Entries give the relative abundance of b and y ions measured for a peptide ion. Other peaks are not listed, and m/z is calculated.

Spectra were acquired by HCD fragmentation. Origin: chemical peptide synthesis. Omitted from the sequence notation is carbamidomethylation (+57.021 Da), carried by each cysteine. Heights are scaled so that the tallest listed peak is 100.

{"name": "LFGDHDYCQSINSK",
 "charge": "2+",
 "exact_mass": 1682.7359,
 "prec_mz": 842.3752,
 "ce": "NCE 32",
 "peaks": [[1423.591, 23, "y12"], [1223.479, 27, "b10"], [1136.447, 17, "b9"], [1114.483, 33, "y9"], [1008.388, 37, "b8"], [999.456, 37, "y8"], [836.393, 20, "y7"], [785.833, 57, "y13^2"], [712.299, 40, "y12^2"], [685.294, 57, "b6"], [626.275, 37, "y10^2"], [570.267, 20, "b5"], [548.304, 37, "y5"], [500.232, 77, "y8^2"], [348.188, 100, "y3"], [261.160, 20, "b2"], [234.145, 87, "y2"], [147.113, 33, "y1"]]}

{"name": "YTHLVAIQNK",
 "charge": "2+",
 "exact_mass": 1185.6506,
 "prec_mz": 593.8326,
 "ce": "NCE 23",
 "peaks": [[1040.552, 2, "b9"], [926.509, 5, "b8"], [922.547, 8, "y8"], [798.451, 8, "b7"], [785.488, 20, "y7"], [685.367, 8, "b6"], [672.404, 32, "y6"], [614.330, 16, "b5"], [573.336, 23, "y5"], [515.261, 21, "b4"], [512.301, 14, "y9^2"], [502.298, 8, "y4"], [461.777, 100, "y8^2"], [402.177, 20, "b3"], [389.214, 6, "y3"], [265.118, 4, "b2"], [261.156, 8, "y2"], [147.113, 3, "y1"]]}

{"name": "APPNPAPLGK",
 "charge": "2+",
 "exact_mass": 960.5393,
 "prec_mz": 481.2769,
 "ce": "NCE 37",
 "peaks": [[890.509, 2, "y9"], [793.457, 57, "y8"], [696.404, 13, "y7"], [582.361, 71, "y6"], [548.283, 2, "b6"], [485.308, 8, "y5"], [477.246, 16, "b5"], [445.758, 47, "y9^2"], [414.271, 100, "y4"], [397.232, 13, "y8^2"], [380.193, 18, "b4"], [348.706, 1, "y7^2"], [317.218, 5, "y3"], [291.684, 3, "y6^2"], [266.150, 6, "b3"], [204.134, 26, "y2"], [169.097, 43, "b2"], [147.113, 7, "y1"]]}

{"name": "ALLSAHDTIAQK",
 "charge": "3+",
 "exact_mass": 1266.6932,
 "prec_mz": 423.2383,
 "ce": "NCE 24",
 "peaks": [[970.495, 3, "y9"], [883.463, 3, "y8"], [812.426, 5, "y7"], [809.415, 3, "b8"], [675.367, 11, "y6"], [598.835, 11, "y11^2"], [560.340, 4, "y5"], [542.293, 100, "y10^2"], [485.751, 45, "y9^2"], [442.235, 14, "y8^2"], [406.717, 22, "y7^2"], [346.208, 4, "y3"], [298.213, 1, "b3"], [275.171, 2, "y2"], [185.128, 21, "b2"], [147.113, 8, "y1"]]}

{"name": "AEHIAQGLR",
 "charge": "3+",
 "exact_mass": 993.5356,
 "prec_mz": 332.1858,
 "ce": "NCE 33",
 "peaks": [[657.404, 18, "y6"], [544.320, 27, "y5"], [522.267, 9, "b5"], [473.283, 19, "y4"], [451.230, 27, "b4"], [345.224, 75, "y3"], [338.146, 100, "b3"], [288.203, 12, "y2"], [226.119, 6, "b4^2"], [175.119, 63, "y1"]]}

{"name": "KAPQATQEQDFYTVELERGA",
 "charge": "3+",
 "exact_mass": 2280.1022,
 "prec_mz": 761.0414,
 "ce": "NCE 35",
 "peaks": [[1299.622, 7, "y11"], [1244.591, 10, "b11"], [1184.595, 8, "y10"], [1097.522, 24, "b10"], [1037.526, 41, "y9"], [982.495, 5, "b9"], [874.463, 83, "y8"], [854.437, 14, "b8"], [773.415, 63, "y7"], [725.394, 17, "b7"], [704.331, 3, "b12^2"], [674.347, 100, "y6"], [622.799, 3, "b11^2"], [597.336, 9, "b6"], [549.265, 11, "b10^2"], [545.304, 54, "y5"], [519.267, 3, "y9^2"], [496.288, 13, "b5"], [491.751, 2, "b9^2"], [432.220, 23, "y4"], [427.722, 6, "b8^2"], [425.251, 12, "b4"], [303.178, 24, "y3"], [299.171, 2, "b6^2"], [200.139, 16, "b2"], [147.076, 3, "y2"]]}

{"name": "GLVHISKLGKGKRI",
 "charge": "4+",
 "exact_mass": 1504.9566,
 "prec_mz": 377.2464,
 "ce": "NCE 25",
 "peaks": [[658.436, 2, "y6"], [618.899, 3, "y11^2"], [550.369, 29, "y10^2"], [517.329, 2, "b10^2"], [493.827, 13, "y9^2"], [483.652, 4, "y13^3"], [473.319, 4, "y4"], [450.311, 3, "y8^2"], [445.958, 100, "y12^3"], [412.935, 52, "y11^3"], [406.928, 1, "b12^3"], [386.264, 7, "y7^2"], [367.249, 1, "y10^3"], [329.722, 5, "y6^2"], [329.554, 1, "y9^3"], [171.113, 6, "b2"]]}

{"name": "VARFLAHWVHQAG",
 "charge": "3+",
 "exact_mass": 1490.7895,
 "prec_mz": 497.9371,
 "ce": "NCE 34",
 "peaks": [[1080.610, 38, "b9"], [981.542, 13, "b8"], [834.401, 3, "y7"], [795.462, 55, "b7"], [697.342, 8, "y6"], [673.367, 7, "b11^2"], [658.404, 100, "b6"], [609.338, 54, "b10^2"], [587.366, 30, "b5"], [540.809, 49, "b9^2"], [511.262, 7, "y5"], [491.275, 83, "b8^2"], [474.282, 9, "b4"], [412.194, 11, "y4"], [398.235, 62, "b7^2"], [327.214, 10, "b3"], [294.187, 3, "b5^2"], [275.135, 10, "y3"], [171.113, 5, "b2"], [147.076, 16, "y2"]]}

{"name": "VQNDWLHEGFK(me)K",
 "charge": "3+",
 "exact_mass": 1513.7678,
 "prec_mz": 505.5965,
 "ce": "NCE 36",
 "peaks": [[1058.578, 15, "y8"], [872.499, 43, "y7"], [759.415, 100, "y6"], [708.357, 6, "y11^2"], [644.328, 27, "y10^2"], [622.356, 52, "y5"], [587.306, 15, "y9^2"], [529.793, 30, "y8^2"], [493.313, 45, "y4"], [436.753, 15, "y7^2"], [436.292, 5, "y3"], [380.211, 37, "y6^2"], [289.223, 17, "y2"], [228.134, 23, "b2"], [147.113, 8, "y1"]]}

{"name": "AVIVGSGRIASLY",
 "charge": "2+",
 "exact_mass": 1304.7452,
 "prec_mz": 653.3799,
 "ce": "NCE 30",
 "peaks": [[1135.647, 16, "y11"], [1124.679, 6, "b12"], [1022.563, 60, "y10"], [1011.595, 14, "b11"], [923.495, 100, "y9"], [866.473, 16, "y8"], [853.525, 3, "b9"], [779.441, 9, "y7"], [740.441, 3, "b8"], [511.785, 2, "y10^2"], [462.785, 1, "b10^2"], [440.287, 2, "b5"], [383.265, 7, "b4"], [295.165, 8, "y2"], [284.197, 53, "b3"], [182.081, 14, "y1"], [171.113, 36, "b2"]]}

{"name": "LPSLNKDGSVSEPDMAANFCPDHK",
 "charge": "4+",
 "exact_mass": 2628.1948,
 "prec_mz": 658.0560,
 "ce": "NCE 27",
 "peaks": [[1242.052, 4, "b23^2"], [1227.622, 9, "b12"], [1190.508, 6, "y10"], [1059.468, 19, "y9"], [1011.547, 9, "b10"], [988.431, 37, "y8"], [931.396, 4, "y17^2"], [917.393, 43, "y7"], [913.933, 10, "b18^2"], [859.369, 4, "y15^2"], [856.912, 9, "b17^2"], [839.378, 37, "y23^3"], [821.393, 18, "b16^2"], [809.835, 25, "y14^2"], [807.027, 38, "y22^3"], [803.350, 43, "y6"], [785.875, 29, "b15^2"], [778.016, 7, "y21^3"], [720.354, 71, "b14^2"], [702.307, 66, "y19^3"], [701.798, 100, "y12^2"], [656.282, 37, "y5"], [614.314, 31, "b12^2"], [595.758, 6, "y10^2"], [530.237, 15, "y9^2"], [525.303, 6, "b5"], [506.277, 6, "b10^2"], [496.251, 46, "y4"], [494.719, 22, "y8^2"], [468.201, 18, "y12^3"], [459.200, 18, "y7^2"], [402.179, 6, "y6^2"], [328.645, 7, "y5^2"], [298.176, 7, "b3"], [284.172, 26, "y2"], [248.629, 6, "y4^2"], [211.144, 25, "b2"], [147.113, 18, "y1"]]}

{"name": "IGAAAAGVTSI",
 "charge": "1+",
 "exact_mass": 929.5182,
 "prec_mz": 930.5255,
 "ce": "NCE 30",
 "peaks": [[712.399, 32, "b9"], [618.346, 25, "y7"], [611.351, 72, "b8"], [512.283, 100, "b7"], [455.261, 67, "b6"], [384.224, 74, "b5"], [320.182, 37, "y3"], [313.187, 54, "b4"], [242.150, 23, "b3"], [219.134, 20, "y2"], [171.113, 16, "b2"]]}

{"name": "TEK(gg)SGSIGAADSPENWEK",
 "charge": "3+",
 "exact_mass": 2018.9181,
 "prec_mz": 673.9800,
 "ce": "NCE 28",
 "peaks": [[1218.560, 5, "b12"], [1203.528, 18, "y11"], [1146.506, 8, "y10"], [1131.528, 4, "b11"], [1075.469, 37, "y9"], [1016.501, 7, "b10"], [1004.432, 74, "y8"], [945.464, 15, "b9"], [895.421, 10, "y16^2"], [889.405, 59, "y7"], [874.427, 21, "b8"], [817.405, 16, "b7"], [802.373, 100, "y6"], [705.320, 11, "y5"], [704.321, 12, "b6"], [617.289, 8, "b5"], [609.784, 5, "b12^2"], [576.278, 18, "y4"], [566.267, 6, "b11^2"], [560.267, 6, "b4"], [508.754, 7, "b10^2"], [473.235, 30, "b3"], [462.235, 12, "y3"], [445.206, 13, "y7^2"], [437.717, 9, "b8^2"], [401.690, 39, "y6^2"], [276.155, 6, "y2"], [231.098, 21, "b2"], [147.113, 11, "y1"]]}